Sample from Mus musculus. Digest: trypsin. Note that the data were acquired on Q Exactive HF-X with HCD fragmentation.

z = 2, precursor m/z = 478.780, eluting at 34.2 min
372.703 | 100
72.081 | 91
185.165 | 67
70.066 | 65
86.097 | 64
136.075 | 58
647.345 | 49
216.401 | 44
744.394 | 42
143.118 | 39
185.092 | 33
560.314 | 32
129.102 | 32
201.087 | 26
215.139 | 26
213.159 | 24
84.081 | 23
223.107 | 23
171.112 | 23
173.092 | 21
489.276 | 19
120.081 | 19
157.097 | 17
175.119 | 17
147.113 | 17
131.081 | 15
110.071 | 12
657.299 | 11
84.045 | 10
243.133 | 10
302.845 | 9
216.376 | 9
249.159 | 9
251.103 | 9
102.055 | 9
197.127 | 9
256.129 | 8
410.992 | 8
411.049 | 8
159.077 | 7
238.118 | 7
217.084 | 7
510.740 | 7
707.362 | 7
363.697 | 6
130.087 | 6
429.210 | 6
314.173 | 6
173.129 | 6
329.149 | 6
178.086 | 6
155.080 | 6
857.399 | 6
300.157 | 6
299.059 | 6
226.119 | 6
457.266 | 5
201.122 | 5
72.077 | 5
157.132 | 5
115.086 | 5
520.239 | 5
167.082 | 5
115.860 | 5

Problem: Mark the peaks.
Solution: 175.119 -> y1 +R; 489.276 -> y5; 560.314 -> y6 +A; 647.345 -> y7 +S; 744.394 -> y8 +P; 372.703 -> y8²⁺; 213.159 -> b2 +VL; 363.697 -> y8-H2O²⁺; 185.165 -> a2; 129.102 -> VG-CO internal; 131.081 -> SA-CO internal; 157.097 -> VG internal; 159.077 -> SA internal; 167.082 -> PS-H2O internal; 173.129 -> TV-CO internal; 185.092 -> PS internal; 201.122 -> TV internal; 238.118 -> PSA-H2O internal; 256.129 -> PSA internal; 70.066 -> imm(P); 72.081 -> imm(V); 86.097 -> imm(L/I)

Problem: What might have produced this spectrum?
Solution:
#1 VLPSAGTVGR	confident

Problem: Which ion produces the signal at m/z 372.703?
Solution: The annotation at m/z 372.703 is y8²⁺, which stands for the last 8 residues (PSAGTVGR), charge 2+.

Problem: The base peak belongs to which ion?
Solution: The peak at m/z 372.703 is assigned to y8²⁺, which represents the last 8 residues (PSAGTVGR), charge 2+.

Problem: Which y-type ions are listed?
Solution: y1, y5, y6, y7 and y8.